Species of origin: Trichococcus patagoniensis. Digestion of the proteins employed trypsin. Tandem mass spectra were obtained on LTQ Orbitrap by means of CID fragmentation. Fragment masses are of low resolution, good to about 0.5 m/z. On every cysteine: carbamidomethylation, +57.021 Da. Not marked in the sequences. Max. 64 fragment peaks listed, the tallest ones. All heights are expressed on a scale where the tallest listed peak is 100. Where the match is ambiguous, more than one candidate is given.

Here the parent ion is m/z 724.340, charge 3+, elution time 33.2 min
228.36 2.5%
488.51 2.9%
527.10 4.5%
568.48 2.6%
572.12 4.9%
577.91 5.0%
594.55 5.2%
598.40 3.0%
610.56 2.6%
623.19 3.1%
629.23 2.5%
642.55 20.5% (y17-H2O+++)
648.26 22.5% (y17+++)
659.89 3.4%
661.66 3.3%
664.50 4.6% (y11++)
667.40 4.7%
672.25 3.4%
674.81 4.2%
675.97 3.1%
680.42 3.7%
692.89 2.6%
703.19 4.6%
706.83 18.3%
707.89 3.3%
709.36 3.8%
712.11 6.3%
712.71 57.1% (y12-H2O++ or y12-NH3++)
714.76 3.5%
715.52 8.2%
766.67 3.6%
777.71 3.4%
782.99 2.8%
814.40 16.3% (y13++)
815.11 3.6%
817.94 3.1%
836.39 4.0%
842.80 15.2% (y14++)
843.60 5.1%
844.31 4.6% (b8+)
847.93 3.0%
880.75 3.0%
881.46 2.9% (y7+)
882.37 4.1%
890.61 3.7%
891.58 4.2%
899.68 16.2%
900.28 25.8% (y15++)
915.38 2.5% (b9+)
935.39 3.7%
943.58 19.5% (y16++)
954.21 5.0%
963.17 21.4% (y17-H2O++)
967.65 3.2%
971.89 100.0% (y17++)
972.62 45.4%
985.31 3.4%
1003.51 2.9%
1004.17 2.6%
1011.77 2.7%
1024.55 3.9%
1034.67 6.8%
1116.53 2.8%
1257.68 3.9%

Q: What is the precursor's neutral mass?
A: 2169.998 Da, which is the difference m/z − 1.00728 multiplied by 3.

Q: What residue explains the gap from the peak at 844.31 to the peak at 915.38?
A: gap=71.07; residue=alanine (A); residue mass=71.04

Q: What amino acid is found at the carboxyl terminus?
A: R = arginine.

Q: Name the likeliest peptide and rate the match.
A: DLGSNGWNALYVENHDNPR, near certain, 99%

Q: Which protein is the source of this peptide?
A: Alpha-amylase (C8U37_104103, A0A2T5INQ2), residues 300 to 318.

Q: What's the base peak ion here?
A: The peak at m/z 971.89 is y17++: the last 17 residues (GSNGWNALYVENHDNPR), charge 2+.

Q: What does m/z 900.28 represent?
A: m/z 900.28 is y15++: the last 15 residues (NGWNALYVENHDNPR), charge 2+.